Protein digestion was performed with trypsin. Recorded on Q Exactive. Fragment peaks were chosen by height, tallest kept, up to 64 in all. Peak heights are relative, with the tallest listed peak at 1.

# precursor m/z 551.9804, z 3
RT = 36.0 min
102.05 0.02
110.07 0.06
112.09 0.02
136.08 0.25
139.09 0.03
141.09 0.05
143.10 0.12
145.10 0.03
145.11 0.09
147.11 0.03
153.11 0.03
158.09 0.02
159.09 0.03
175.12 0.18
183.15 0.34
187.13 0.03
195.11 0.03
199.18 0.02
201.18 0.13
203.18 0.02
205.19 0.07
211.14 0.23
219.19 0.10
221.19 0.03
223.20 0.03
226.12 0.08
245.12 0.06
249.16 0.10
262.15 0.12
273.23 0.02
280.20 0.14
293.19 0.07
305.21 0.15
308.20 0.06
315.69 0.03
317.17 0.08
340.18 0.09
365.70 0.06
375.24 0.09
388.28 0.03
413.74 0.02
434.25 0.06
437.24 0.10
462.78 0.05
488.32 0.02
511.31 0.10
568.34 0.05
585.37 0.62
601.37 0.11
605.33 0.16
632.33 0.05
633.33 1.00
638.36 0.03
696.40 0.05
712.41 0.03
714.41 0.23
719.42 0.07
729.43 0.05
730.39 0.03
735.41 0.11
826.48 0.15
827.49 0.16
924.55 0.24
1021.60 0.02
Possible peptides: none found
Measured neutral mass: 1652.919 Da